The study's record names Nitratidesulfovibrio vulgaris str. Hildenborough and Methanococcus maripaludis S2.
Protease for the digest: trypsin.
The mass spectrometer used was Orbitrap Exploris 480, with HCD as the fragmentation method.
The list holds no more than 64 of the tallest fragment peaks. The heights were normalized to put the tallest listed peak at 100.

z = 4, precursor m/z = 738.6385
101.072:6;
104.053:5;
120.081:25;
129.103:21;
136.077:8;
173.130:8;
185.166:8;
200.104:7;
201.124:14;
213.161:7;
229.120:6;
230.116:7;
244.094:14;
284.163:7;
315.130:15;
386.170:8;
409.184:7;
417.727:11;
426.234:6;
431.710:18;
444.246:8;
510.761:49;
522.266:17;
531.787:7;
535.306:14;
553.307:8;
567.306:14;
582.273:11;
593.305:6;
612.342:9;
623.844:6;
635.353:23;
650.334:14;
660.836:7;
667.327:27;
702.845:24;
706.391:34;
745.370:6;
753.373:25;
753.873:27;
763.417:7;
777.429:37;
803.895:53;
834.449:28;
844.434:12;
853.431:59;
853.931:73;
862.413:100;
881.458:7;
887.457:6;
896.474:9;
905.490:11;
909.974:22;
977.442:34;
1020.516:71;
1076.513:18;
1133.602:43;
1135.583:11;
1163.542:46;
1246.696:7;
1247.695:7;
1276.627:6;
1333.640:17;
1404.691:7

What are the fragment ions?
y4 535.306 | y5 +D 650.334 | y7 +PD 862.413 | y7^2 431.710 | y8 +D 977.442 | y9 +V 1076.513 | y10 +S 1163.542 | y10^2 582.273 | y11 +L 1276.627 | y12 +G 1333.640 | y12^2 667.327 | y13 +A 1404.691 | y13^2 702.845 | y14^2 +T 753.373 | y15^2 +T 803.895 | y16^2 +V 853.431 | y17^2 +I 909.974 | b4 409.184 | b5 +L 522.266 | b6 +L 635.353 | b7 +A 706.391 | b8 +A 777.429 | b9 +G 834.449 | b9^2 417.727 | b10 +A 905.490 | b11 +D 1020.516 | b11^2 510.761 | b12 +L 1133.602 | b12^2 567.306 | b13 +I 1246.696 | b13^2 623.844 | y16-H2O^2 844.434 | b10-H2O^2 444.246 | a2 129.103 | int VT-CO 173.130 | int IV-CO 185.166 | int AAG 200.104 | int VT 201.124 | int IV 213.161 | int DL 229.120 | int TAG 230.116 | int GAD 244.094 | int AGAD 315.130 | imm M 104.053 | y14^2 M+1 753.873 | y16^2 M+1 853.931 | b13 M+1 1247.695

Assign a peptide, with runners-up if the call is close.
GVHDLLAAGADLIVTTAGLSVDPDDMTRK (almost certain)

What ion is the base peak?
m/z 862.413: y7, the last 7 residues (PDDMTRK), charge 1+.

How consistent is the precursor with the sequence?
The error is +6.1 ppm, given a calculated m/z of 738.6340.

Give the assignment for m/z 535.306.
Identity of m/z 535.306: y4 - the last 4 residues (MTRK), charge 1+.

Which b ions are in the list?
b4, b5, b6, b7, b8, b9, b10, b11, b12 and b13.